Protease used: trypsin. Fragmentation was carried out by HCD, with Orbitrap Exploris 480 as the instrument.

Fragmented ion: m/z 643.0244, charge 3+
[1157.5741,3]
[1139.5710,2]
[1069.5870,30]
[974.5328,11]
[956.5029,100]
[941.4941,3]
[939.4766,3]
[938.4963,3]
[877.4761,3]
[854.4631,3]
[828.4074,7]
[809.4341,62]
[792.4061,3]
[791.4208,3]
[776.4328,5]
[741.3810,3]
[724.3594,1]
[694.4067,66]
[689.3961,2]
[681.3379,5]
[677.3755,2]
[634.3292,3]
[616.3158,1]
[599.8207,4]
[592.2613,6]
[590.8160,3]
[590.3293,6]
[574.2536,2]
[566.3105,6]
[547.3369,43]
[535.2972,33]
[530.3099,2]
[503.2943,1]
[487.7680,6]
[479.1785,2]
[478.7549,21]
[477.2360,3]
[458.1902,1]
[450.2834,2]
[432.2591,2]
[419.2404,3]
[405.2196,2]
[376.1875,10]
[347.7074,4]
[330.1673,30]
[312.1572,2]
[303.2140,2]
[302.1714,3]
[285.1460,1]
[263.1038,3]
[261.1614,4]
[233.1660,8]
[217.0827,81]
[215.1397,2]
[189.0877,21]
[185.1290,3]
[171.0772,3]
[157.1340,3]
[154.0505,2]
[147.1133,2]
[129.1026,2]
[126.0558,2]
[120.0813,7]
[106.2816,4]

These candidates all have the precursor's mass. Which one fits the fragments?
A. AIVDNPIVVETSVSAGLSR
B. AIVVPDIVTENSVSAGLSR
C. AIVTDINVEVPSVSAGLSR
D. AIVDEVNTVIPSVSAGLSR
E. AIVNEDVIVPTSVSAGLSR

Option: E; peptide: AIVNEDVIVPTSVSAGLSR. The b and y ion matches total 7 for A, 7 for B, 6 for C, 8 for D and 11 for E.

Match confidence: very high
Peak identities:
mz,ion
157.13,a2
185.13,b2
432.26,y4
458.19,VNED internal
487.77,y10²⁺
503.29,y5
590.33,y6
689.40,y7
724.36,b7-NH3
741.38,b7
776.43,y8
854.46,b8
877.48,y9
974.53,y10
Probable second peptide in the scan: SEIFDFPFRK, charge 2, m/z 643.34; its peaks: y1 147.11, b2 217.08, y2 303.21, b3 330.17, y3 450.28, b4 477.24, y4 547.34, b5 592.26, y5 694.41, y6 809.43, y7 956.50, y8 1069.59